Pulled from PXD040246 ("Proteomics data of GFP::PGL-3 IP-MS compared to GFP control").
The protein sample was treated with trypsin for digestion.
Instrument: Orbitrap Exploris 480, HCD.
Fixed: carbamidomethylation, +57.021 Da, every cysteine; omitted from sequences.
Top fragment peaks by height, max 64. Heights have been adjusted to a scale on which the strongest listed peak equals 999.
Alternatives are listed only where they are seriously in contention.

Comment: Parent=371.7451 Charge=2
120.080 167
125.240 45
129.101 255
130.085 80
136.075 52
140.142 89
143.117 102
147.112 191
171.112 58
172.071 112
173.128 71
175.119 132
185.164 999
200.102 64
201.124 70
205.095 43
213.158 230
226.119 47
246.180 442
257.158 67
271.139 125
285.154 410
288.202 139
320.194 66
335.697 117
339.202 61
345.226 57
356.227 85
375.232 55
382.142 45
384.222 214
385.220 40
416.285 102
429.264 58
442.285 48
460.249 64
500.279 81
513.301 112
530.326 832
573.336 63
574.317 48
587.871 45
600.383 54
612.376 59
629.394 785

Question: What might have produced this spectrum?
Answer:
  IVNGIVK | very high

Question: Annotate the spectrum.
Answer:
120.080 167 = unassigned
125.240 45 = unassigned
129.101 255 = y1-H2O
130.085 80 = y1-NH3
136.075 52 = unassigned
140.142 89 = unassigned
143.117 102 = GI-CO internal
147.112 191 = y1
171.112 58 = GI internal
172.071 112 = NG internal
173.128 71 = unassigned
175.119 132 = unassigned
185.164 999 = a2
200.102 64 = unassigned
201.124 70 = unassigned
205.095 43 = unassigned
213.158 230 = b2
226.119 47 = unassigned
246.180 442 = y2
257.158 67 = unassigned
271.139 125 = VNG internal
285.154 410 = NGI internal
288.202 139 = unassigned
320.194 66 = unassigned
335.697 117 = unassigned
339.202 61 = unassigned
345.226 57 = unassigned
356.227 85 = a4
375.232 55 = unassigned
382.142 45 = unassigned
384.222 214 = b4
385.220 40 = unassigned
416.285 102 = y4
429.264 58 = unassigned
442.285 48 = unassigned
460.249 64 = unassigned
500.279 81 = unassigned
513.301 112 = y5-NH3
530.326 832 = y5
573.336 63 = unassigned
574.317 48 = unassigned
587.871 45 = unassigned
600.383 54 = unassigned
612.376 59 = unassigned
629.394 785 = y6

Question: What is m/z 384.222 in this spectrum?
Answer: It is b4 at m/z 384.222: the first 4 residues (IVNG), charge 1+.

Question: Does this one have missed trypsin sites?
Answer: Zero.

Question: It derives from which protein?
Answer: BEN domain-containing protein (CELE_F12F6.1, G5EE62), residues 320 to 326; it is shared, with other genes numbering 1.

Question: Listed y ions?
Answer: y1, y2, y4, y5 and y6.